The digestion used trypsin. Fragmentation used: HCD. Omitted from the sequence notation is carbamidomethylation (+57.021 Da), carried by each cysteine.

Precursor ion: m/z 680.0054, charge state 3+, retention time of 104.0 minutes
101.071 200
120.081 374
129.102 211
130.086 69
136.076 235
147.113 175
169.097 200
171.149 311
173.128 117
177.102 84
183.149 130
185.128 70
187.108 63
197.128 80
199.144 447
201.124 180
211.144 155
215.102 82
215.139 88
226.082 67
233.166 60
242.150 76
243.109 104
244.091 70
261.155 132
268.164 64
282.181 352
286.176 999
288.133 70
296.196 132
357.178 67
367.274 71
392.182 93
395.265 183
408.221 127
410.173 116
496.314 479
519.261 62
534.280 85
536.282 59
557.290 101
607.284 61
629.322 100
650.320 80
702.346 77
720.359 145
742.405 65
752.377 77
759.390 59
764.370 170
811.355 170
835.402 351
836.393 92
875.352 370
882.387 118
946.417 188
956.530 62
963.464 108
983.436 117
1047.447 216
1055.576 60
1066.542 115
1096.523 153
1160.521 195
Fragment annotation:
imm(Q): 101.071
imm(F): 120.081
y1-H2O: 129.102
y1-NH3: 130.086
imm(Y): 136.076
y1: 147.113
a2: 173.128
b2: 201.124
y2: 261.155
b3-H2O: 296.196
internal LQD: 357.178
internal DYL: 392.182
y3: 408.221
y4-NH3: 519.261
y4: 536.282
b5: 557.290
y5: 650.320
b6-H2O: 702.346
b6: 720.359
y6: 764.370
y7: 835.402
y8: 963.464
Interpretation: LSLQDYLNQQANNQFNK (secure, 99%)
Matched intensity: 33% | Backbone bonds with an ion: 11 of 16 | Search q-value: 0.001 | Observed mass: 2036.994 Da